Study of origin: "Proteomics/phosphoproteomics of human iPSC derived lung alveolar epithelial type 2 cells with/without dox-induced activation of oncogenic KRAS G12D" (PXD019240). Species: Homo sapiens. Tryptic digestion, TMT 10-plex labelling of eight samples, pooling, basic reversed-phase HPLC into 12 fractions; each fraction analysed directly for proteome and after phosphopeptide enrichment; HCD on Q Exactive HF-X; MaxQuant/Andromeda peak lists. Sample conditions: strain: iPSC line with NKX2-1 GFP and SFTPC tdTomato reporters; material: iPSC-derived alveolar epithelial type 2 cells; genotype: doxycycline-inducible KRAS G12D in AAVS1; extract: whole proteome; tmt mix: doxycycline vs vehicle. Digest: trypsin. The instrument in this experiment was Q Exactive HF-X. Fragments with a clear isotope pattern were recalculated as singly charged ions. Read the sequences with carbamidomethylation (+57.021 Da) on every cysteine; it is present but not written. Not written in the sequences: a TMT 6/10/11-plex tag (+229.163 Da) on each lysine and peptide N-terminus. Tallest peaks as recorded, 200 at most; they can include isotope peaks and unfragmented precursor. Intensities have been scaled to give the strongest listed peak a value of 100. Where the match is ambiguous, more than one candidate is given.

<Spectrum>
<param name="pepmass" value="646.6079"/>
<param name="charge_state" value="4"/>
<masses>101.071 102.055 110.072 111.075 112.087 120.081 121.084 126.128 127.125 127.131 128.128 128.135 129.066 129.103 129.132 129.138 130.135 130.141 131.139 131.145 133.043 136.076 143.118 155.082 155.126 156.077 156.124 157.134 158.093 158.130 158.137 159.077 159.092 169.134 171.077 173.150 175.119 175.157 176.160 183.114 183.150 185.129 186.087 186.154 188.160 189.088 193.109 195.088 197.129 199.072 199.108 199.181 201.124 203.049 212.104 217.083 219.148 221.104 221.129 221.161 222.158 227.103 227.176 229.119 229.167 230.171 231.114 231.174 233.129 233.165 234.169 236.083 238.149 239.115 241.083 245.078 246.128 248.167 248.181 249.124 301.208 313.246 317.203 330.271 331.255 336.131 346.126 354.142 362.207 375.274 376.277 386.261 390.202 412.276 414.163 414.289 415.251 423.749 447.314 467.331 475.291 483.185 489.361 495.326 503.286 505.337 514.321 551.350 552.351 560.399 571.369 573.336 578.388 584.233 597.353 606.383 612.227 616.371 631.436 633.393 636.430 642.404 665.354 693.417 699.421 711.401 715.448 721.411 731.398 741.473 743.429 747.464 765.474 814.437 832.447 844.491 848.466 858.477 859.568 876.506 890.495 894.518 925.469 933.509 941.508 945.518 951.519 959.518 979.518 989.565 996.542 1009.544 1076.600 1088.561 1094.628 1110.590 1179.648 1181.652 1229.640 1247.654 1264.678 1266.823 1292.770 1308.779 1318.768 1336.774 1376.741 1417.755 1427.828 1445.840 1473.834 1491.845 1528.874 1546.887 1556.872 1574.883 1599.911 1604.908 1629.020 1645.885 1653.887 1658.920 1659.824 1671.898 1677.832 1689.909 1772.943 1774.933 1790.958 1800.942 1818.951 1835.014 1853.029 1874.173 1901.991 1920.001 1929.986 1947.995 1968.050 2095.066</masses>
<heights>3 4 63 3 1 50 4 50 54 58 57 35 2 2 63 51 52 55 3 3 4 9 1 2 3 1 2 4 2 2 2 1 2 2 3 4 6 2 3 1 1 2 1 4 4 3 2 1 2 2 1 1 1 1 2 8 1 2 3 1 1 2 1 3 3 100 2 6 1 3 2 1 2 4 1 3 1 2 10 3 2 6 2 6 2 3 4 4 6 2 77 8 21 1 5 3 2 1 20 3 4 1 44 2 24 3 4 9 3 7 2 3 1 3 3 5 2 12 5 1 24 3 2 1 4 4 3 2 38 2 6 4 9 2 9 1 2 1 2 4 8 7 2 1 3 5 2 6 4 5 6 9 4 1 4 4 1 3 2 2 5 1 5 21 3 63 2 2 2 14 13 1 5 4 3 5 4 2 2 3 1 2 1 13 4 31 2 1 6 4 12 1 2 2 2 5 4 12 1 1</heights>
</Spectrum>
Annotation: 230.171 is cleaved tag, 376.277 is y1, 129.132 is tag reporter, 110.072 is H immonium, 1336.774 is b7, 127.131 is tag reporter, 128.128 is tag reporter, 130.141 is tag reporter, 127.125 is tag reporter, 130.135 is tag reporter, 129.138 is tag reporter, 120.081 is F immonium, 126.128 is tag reporter, 489.361 is y2, 731.398 is b4, 128.135 is tag reporter, 1689.909 is b10, 636.430 is y3, 503.286 is b2, 390.202 is b1, 1308.779 is a7, 1445.840 is a8, 1473.834 is b8, 1671.898 is b10-H2O, 616.371 is b3, 1818.951 is b11, 1947.995 is b12, 832.447 is b5, 765.474 is y4, 1009.544 is y6, 217.083 is internal DT, 894.518 is y5, 362.207 is a1, 231.174 is cleaved tag isotope, 1790.958 is a11, 606.383 is internal TFK, 1920.001 is a12, 1574.883 is b9, 1929.986 is b12-H2O, 102.055 is E immonium, 1110.590 is y7, 239.115 is internal HT, 711.401 is internal KHTD, 475.291 is a2, 1546.887 is a9, 354.142 is internal HTD, 1800.942 is b11-H2O, 121.084 is F immonium isotope, 747.464 is y4-H2O, 133.043 is C(cam) immonium, 979.518 is b6, 346.126 is internal TDE, 467.331 is internal KH-CO, 1556.872 is b9-H2O, 189.088 is internal DT-CO, 111.075 is H immonium isotope, 505.337 is internal FK, 131.139 is tag reporter, 245.078 is internal DE, 221.129 is internal TF-CO, 229.119 is internal LD, 131.145 is tag reporter, 249.124 is internal TF, 336.131 is internal HTD-H2O, 1318.768 is b7-H2O, 814.437 is b5-H2O, 1229.640 is y8-H2O, 721.411 is internal DTFK, 495.326 is internal KH, 221.104 is internal HT-H2O, 1604.908 is y9, 951.519 is a6, 199.072 is internal DT-H2O, 231.114 is internal TF-H2O, 1247.654 is y8, 1853.029 is y11, 201.124 is internal LD-CO, 199.181 is internal LL-CO, 483.185 is internal HTDE, 2095.066 is b13, 227.176 is internal LL, 1835.014 is y11-H2O, 1968.050 is y12
ID: CLLDTFKHTDEEFLK, probability 99%
Molecular formula: C109[13C]12H190N23[15N]3O33S
Intensity explained: 79%
Bonds covered: 14 of 14
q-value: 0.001
Protein: Integrin-linked kinase-associated serine/threonine phosphatase 2C (ILKAP, Q9H0C8)
Precursor neutral mass: 2582.402 Da
Residues the ladder does not order: none